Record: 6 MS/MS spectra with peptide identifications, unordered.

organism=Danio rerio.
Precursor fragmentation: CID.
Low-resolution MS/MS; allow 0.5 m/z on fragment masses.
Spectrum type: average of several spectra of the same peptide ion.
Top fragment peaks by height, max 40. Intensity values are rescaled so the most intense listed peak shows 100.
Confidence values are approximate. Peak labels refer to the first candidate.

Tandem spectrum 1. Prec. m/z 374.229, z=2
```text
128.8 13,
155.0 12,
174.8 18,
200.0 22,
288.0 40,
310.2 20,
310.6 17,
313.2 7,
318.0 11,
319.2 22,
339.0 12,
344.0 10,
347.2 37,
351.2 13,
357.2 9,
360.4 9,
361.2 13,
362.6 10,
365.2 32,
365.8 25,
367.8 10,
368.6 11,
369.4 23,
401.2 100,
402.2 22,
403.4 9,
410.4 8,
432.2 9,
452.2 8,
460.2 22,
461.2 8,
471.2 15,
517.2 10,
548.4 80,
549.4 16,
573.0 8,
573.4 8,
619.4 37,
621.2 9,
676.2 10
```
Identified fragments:
128.8,b2
200.0,b3
288.0,y2
310.2,y5²⁺
347.2,b4
365.2,prec-H2O²⁺
401.2,y3
402.2,y3 13C
460.2,b5
461.2,b5 13C
548.4,y4
549.4,y4 13C
573.4,b6
619.4,y5
676.2,y6
Putative peptide: AGAFILR
Confidence: 0.99
Formula: C35H58N10O8

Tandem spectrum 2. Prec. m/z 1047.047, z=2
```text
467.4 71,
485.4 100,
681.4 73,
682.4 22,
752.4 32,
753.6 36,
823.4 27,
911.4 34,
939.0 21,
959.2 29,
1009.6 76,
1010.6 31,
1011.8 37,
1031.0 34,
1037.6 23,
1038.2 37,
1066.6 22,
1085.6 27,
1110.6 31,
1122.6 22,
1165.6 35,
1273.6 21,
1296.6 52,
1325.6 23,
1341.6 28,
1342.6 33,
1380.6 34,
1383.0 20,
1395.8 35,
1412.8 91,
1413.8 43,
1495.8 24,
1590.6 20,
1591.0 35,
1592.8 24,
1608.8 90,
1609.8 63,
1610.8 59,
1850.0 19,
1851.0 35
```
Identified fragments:
485.4,y5 or b5
681.4,y7
682.4,y7 13C
752.4,y8
823.4,y9
911.4,b9-NH3
1009.6,y11
1010.6,y11 13C
1038.2,prec-H2O²⁺
1066.6,b11-H2O
1165.6,y13
1341.6,b14
1412.8,b15
1413.8,b15 13C
1495.8,y16
1608.8,y17
1609.8,y17 13C
1850.0,b20
Putative peptide: INVSALNSEGVGEAAPVPGSPK
Confidence: 0.90
Formula: C90H149N25O32

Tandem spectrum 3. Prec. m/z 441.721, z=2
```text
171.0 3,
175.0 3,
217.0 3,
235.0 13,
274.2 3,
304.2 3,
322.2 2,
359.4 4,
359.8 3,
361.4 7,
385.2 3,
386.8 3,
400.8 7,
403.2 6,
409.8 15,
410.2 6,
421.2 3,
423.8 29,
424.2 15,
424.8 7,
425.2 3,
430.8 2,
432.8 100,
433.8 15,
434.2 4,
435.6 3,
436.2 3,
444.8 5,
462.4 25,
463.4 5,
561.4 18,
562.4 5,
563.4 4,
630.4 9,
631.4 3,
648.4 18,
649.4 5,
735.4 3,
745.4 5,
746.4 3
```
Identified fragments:
217.0,b2-H2O
235.0,b2
274.2,y2
304.2,b3-H2O
322.2,b3
361.4,y3
403.2,b4-H2O
421.2,b4
432.8,prec-H2O²⁺
462.4,y4
463.4,y4 13C
561.4,y5
562.4,y5 13C
630.4,y6-H2O
648.4,y6
649.4,y6 13C
735.4,y7
Putative peptide: M(ox)SSVTSVR
Confidence: 0.99
Formula: C34H63N11O14S

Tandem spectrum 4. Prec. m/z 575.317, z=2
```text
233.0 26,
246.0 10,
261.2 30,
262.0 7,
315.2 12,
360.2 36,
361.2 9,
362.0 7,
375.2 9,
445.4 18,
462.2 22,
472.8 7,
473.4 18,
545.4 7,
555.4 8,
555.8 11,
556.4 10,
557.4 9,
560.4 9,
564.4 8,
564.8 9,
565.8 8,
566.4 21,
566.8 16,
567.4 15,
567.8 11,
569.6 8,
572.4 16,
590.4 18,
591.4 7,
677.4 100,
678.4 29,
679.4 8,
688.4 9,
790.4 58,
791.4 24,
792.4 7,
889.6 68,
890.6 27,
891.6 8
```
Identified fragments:
261.2,b2
360.2,b3
361.2,b3 13C
375.2,y3
445.4,y8²⁺ or a4
462.2,y4
473.4,b4
560.4,b5
566.4,prec-H2O²⁺
590.4,y5
591.4,y5 13C
677.4,y6
678.4,y6 13C
688.4,b6
790.4,y7
791.4,y7 13C
889.6,y8
890.6,y8 13C
Putative peptide: IFVISQSEAR
Confidence: 0.99
Formula: C51H84N14O16

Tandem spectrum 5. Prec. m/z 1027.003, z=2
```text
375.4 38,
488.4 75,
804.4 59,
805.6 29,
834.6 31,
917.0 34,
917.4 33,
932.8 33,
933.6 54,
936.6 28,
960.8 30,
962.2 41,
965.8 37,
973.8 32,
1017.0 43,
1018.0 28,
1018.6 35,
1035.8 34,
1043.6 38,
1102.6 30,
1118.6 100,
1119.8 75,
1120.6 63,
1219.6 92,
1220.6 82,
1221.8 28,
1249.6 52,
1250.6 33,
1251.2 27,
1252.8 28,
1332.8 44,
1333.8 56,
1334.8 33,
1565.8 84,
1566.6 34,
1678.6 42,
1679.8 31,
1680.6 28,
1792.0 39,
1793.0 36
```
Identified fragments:
375.4,y3
488.4,y4
804.4,y7
805.6,y7 13C
834.6,b7
917.4,b8-H2O
933.6,y8
1102.6,b10-H2O
1118.6,y10
1219.6,y11
1220.6,y11 13C
1249.6,b11
1250.6,b11 13C
1332.8,y12
1565.8,b14
1792.0,b16
1793.0,b16 13C
Putative peptide: MFVDEVITGQEC(cam)GVLLDK
Confidence: 0.90
Formula: C89H145N21O30S2

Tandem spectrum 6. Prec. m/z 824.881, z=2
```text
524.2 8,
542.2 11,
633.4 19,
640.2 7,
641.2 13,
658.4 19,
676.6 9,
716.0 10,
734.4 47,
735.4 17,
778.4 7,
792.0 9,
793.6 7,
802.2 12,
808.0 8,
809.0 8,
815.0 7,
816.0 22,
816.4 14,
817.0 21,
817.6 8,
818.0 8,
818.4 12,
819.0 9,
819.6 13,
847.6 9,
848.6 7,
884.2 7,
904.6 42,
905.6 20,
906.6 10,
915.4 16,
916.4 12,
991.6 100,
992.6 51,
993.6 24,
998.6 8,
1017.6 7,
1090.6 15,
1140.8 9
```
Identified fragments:
542.2,b5-NH3
633.4,y5
640.2,b6-H2O
641.2,b6-NH3
658.4,b6
734.4,y6
735.4,y6 13C
802.2,b8
816.0,prec-H2O²⁺
847.6,y7
904.6,y8
905.6,y8 13C
915.4,b9
916.4,b9 13C
991.6,y9
992.6,y9 13C
998.6,b10-H2O
1090.6,y10
Putative peptide: AEENDVSGLTDEELK
Confidence: 0.90
Formula: C67H109N17O31